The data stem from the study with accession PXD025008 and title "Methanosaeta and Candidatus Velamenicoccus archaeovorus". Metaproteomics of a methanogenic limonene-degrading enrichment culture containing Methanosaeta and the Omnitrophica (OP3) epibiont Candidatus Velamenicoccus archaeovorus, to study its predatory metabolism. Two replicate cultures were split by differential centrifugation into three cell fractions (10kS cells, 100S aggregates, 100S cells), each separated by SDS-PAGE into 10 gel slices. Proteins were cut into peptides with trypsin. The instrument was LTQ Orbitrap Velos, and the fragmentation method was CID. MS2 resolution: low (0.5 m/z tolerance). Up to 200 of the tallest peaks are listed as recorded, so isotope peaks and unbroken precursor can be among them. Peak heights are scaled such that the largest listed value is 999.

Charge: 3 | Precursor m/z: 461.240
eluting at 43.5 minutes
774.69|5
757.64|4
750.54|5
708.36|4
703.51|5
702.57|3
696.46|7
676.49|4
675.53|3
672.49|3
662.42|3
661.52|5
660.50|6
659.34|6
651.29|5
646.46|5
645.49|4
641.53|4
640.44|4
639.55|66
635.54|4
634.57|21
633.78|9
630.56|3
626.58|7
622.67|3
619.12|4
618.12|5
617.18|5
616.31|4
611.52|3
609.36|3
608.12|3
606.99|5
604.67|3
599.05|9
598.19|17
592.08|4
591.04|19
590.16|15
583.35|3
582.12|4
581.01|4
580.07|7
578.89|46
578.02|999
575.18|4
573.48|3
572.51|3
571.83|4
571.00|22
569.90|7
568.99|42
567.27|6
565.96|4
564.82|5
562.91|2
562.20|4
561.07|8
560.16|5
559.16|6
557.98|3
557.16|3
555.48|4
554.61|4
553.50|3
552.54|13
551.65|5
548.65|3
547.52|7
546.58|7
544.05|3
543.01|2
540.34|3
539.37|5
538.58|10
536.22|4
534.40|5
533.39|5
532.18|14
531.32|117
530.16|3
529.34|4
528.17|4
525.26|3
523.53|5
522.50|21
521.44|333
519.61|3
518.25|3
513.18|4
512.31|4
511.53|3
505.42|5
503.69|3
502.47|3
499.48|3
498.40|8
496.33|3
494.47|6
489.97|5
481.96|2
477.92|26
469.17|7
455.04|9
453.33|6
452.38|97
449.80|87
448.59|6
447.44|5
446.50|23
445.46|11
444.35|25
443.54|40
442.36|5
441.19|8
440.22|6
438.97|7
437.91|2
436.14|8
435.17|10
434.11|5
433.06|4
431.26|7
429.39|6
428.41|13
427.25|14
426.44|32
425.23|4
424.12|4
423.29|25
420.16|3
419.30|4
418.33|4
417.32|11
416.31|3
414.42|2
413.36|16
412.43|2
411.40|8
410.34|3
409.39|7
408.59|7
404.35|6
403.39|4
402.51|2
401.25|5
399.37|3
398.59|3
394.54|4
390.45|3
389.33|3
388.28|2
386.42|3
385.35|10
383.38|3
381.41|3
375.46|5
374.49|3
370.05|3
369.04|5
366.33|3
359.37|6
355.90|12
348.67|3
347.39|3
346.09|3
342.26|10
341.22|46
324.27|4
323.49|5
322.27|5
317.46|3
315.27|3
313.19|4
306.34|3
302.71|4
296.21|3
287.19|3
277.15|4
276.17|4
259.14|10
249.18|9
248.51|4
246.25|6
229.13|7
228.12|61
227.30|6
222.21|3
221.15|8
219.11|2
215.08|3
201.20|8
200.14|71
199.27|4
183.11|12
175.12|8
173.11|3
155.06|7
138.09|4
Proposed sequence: NLLSEDVDHIAR
Reliability: near certain
Other contenders: n/a
Modified residues: none | Molecular formula: C58H96N18O21 | Calculated monoisotopic mass: 1380.6997 Da | Intensity explained: 47% | Measured neutral mass: 1380.698 Da | Residues the ladder does not order: E5-R12
Fragment assignments: {"200.14": "a2+", "423.29": "y11+++", "477.92": "y8++", "521.44": "y9++", "578.02": "y10++", "634.57": "y11++"}